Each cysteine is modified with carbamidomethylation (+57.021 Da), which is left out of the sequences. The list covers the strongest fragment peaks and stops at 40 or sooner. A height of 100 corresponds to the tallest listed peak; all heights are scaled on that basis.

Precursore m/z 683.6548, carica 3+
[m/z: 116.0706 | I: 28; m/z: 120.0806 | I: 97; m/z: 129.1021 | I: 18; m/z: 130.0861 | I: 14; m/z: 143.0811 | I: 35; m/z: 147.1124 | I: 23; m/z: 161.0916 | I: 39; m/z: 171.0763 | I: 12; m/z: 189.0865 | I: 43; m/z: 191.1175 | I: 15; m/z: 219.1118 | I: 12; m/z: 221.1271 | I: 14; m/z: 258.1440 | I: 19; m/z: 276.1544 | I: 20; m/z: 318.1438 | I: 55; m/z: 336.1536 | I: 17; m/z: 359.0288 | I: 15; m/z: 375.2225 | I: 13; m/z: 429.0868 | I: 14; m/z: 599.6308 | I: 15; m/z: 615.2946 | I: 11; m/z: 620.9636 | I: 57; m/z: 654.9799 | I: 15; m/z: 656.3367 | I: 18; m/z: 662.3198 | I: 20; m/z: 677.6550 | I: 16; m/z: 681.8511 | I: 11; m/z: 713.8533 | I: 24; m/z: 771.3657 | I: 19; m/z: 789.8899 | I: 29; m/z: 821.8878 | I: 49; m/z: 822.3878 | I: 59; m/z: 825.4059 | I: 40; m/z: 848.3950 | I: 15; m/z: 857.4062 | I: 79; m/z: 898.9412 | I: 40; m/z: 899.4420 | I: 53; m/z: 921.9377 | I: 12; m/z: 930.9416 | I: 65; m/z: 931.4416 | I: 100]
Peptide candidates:
* STFATDDRKEGM[+15.9949]TAFVEK 99%
PTMs: oxidation on M12
Calculated mass: 2047.9521 Da
Error: -4.6 ppm
Backbone bonds with an ion: 9 of 17
Protein: Enoyl-CoA hydratase, mitochondrial (ECHS1, P30084)
Location: 265-282
Protein's organism: Homo sapiens
Observed mass: 2047.943 Da
Order taken from the database: S1-T2, R8-F15
Peak identities:
  147.1124 y1
  276.1544 y2
  375.2225 y3
  656.3367 y11++
  713.8533 y12++
  771.3657 y13++
  821.8878 y14++
  857.4062 y15++
  930.9416 y16++
  620.9636 y16+++
  189.0865 b2
  336.1536 b3
  129.1021 y1-H2O
  130.0861 y1-NH3
  258.1440 y2-H2O
  681.8511 y12-CH4SO++
  789.8899 y14-CH4SO++
  825.4059 y15-CH4SO++
  848.3950 y15-H2O++
  898.9412 y16-CH4SO++
  921.9377 y16-H2O++
  171.0763 b2-H2O
  318.1438 b3-H2O
  161.0916 a2
  662.3198 parent-CH4SO+++
  677.6550 parent-H2O+++
  191.1175 internal FA-CO
  219.1118 internal FA
  120.0806 imm(F)
  822.3878 y14++ isotope
  899.4420 y16-CH4SO++ isotope
  931.4416 y16++ isotope

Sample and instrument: organism=Homo sapiens. Dissociation method: HCD.